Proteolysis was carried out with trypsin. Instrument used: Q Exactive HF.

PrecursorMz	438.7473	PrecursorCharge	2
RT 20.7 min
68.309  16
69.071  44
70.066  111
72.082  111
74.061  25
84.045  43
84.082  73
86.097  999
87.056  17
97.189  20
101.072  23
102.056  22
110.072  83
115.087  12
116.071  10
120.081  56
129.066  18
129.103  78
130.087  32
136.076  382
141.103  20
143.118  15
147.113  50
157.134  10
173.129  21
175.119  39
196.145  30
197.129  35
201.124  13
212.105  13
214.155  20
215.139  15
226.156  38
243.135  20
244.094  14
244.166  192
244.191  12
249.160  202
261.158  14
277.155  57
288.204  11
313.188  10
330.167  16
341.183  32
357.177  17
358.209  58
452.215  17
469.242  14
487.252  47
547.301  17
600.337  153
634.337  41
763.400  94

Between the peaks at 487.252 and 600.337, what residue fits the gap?
Subtraction gives 113.085, which matches the residue mass of leucine or isoleucine (L/I) (113.084).

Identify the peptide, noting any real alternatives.
IYLENPK
Reliability: 0.99
Alternatives: -

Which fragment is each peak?
P immonium (70.066), E-H2O immonium (84.045), K-NH3 immonium (84.082), L/I immonium (86.097), N immonium (87.056), E immonium (102.056), y1-H2O (129.103), y1-NH3 (130.087), Y immonium (136.076), y1 (147.113), int(NP) (212.105), int(LE-CO) (215.139), y2-H2O (226.156), int(LE) (243.135), int(EN) (244.094), y2 (244.166), a2 (249.160), b2 (277.155), y3-NH3 (341.183), int(LEN) (357.177), y3 (358.209), y4-H2O (469.242), y4 (487.252), y5 (600.337), y6 (763.400)

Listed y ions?
y1, y2, y3, y4, y5 and y6.

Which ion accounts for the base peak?
m/z 86.097 represents L/I immonium, namely the immonium ion of leucine or isoleucine.

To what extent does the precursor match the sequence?
Error +5.4 ppm vs. calculated m/z 438.7449.